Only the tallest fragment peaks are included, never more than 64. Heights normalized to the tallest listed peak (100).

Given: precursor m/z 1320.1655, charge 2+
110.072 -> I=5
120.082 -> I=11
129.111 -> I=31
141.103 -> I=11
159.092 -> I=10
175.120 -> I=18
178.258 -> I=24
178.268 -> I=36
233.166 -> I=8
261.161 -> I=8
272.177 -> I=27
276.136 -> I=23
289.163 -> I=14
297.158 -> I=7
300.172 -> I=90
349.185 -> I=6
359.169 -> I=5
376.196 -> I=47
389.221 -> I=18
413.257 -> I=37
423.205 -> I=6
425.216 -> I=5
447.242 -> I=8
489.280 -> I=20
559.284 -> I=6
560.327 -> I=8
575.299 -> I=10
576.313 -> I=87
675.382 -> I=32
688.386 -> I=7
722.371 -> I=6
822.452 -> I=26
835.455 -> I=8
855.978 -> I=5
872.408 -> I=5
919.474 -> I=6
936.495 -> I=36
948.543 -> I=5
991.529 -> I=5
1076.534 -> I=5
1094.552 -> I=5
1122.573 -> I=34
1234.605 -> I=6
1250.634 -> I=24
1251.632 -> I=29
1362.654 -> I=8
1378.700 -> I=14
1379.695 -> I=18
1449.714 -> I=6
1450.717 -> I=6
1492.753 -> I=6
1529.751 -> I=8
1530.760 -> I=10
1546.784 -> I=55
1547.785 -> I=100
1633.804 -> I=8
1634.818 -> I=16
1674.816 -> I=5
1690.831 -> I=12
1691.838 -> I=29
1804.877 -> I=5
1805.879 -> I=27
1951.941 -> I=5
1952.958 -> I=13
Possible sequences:
#1 IWLFQFNGSPAQQWNFVSLSNR (prob. 99%)
Modified residues: none; Elemental formula: C124H175N33O32; Calculated monoisotopic mass: 2638.3081 Da; Error: +3.2 ppm; Taxon: Rhizobium etli
Peak identities:
- imm(F), 120.082
- imm(W), 159.092
- y1, 175.120
- int(LF-CO), 233.166
- int(LF), 261.161
- a2, 272.177
- int(FQ), 276.136
- y2, 289.163
- int(PAQ), 297.158
- b2, 300.172
- y3-NH3, 359.169
- y3, 376.196
- int(LFQ), 389.221
- b3, 413.257
- int(FQF), 423.205
- int(PAQQ), 425.216
- int(WLF), 447.242
- y4, 489.280
- y5-NH3, 559.284
- b4, 560.327
- int(WLFQ), 575.299
- y5, 576.313
- y6, 675.382
- b5, 688.386
- y7, 822.452
- b6, 835.455
- y8-NH3, 919.474
- y8, 936.495
- b9-NH3, 1076.534
- y9, 1122.573
- y10, 1250.634
- y10 isotope, 1251.632
- y11, 1378.700
- y11 isotope, 1379.695
- y13-NH3, 1529.751
- y13-NH3 isotope, 1530.760
- y13, 1546.784
- y13 isotope, 1547.785
- y14, 1633.804
- y15, 1690.831
- y16, 1804.877
- y17, 1951.941

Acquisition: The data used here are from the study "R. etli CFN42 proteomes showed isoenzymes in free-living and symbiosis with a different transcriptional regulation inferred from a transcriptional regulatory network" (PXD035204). Species of origin: Rhizobium etli CFN 42. Experimental condition: strain: CFN42; material: bacteroids from root nodules; setting: symbiosis with Phaseolus vulgaris; time: 18 days post-inoculation. Digestion of the proteins employed trypsin. Run on LTQ, fragmented with HCD.